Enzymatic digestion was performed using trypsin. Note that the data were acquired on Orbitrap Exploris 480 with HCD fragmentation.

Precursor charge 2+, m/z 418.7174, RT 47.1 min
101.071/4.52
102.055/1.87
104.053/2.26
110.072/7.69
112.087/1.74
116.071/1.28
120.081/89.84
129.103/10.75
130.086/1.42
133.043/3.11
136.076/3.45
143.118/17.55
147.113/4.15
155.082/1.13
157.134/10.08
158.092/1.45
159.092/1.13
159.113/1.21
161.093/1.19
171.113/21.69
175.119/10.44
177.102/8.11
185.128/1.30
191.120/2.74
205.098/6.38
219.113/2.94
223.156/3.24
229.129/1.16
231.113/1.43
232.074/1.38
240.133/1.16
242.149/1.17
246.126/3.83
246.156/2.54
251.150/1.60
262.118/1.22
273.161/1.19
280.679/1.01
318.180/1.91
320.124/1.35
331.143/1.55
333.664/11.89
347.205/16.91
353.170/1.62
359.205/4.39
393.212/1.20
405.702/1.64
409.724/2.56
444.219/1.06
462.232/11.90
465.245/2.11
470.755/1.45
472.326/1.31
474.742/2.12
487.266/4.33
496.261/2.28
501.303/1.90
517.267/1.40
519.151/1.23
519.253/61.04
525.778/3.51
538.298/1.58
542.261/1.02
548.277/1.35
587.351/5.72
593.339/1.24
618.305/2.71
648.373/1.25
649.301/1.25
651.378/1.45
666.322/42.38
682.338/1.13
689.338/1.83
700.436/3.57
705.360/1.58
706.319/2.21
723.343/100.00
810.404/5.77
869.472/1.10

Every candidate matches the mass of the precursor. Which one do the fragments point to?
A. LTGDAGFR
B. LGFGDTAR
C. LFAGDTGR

B: LGFGDTAR.

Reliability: 0.99
What each peak is: {"imm. R-NH3": 112.09, "imm. F": 120.08, "a2": 143.12, "y1-NH3": 158.09, "b2": 171.11, "y1": 175.12, "int(GF-CO)": 177.10, "int(GF)": 205.10, "y2-NH3": 229.13, "y2": 246.16, "int(GFG)": 262.12, "b3": 318.18, "int(FGD)": 320.12, "y6++": 333.66, "y3": 347.21, "y7-H2O++": 353.17, "y4-H2O": 444.22, "y4": 462.23, "y5": 519.25, "y6-NH3": 649.30, "y6": 666.32, "y7-NH3": 706.32, "y7": 723.34}